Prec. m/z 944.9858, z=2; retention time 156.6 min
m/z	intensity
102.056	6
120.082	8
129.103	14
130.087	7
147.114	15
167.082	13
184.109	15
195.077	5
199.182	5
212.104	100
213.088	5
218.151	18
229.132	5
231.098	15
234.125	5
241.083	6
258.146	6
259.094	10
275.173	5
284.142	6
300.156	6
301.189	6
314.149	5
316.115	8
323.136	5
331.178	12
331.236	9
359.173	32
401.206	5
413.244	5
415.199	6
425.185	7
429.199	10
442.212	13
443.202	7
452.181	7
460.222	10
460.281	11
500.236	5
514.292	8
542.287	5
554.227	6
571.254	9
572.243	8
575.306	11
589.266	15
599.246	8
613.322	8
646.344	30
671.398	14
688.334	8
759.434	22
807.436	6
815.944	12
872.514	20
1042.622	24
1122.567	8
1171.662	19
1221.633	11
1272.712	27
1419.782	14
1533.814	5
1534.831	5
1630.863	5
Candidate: EEPNFTEVALIADEIAK - 0.99
PTMs: none; Elemental formula: C84H133N19O30; Calculated mass: 1887.9466 Da; Precursor mass error: +5.5 ppm; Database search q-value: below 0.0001; Protein match: ATP synthase subunit gamma (ATP3, A0A1D8PRY3); Protein positions: 156-172; Protein's organism: Candida albicans; Precursor neutral mass: 1887.957 Da
Fragment annotation: 147.114 y1+, 218.151 y2+, 331.236 y3+, 460.281 y4+, 575.306 y5+, 646.344 y6+, 759.434 y7+, 872.514 y8+, 1042.622 y10+, 1171.662 y11+, 1272.712 y12+, 1419.782 y13+, 1533.814 y14+, 815.944 y15++, 259.094 b2+, 129.103 y1-H2O+, 130.087 y1-NH3+, 807.436 y15-NH3++, 241.083 b2-H2O+, 452.181 b4-H2O+, 599.246 b5-H2O+, 102.056 a1+, 231.098 a2+, 184.109 int PN-CO, 212.104 int PN, 300.156 int EVA, 316.115 int ADE, 359.173 int PNF, 401.206 int TEVA, 413.244 int EVAL, 429.199 int IADE, 460.222 int PNFT, 589.266 int PNFTE, 688.334 int PNFTEV, 120.082 F immonium

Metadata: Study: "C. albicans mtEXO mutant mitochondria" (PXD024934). Source species: Candida albicans. The protease here was trypsin. For these measurements the instrument was LTQ Orbitrap Elite and fragmentation was done by HCD.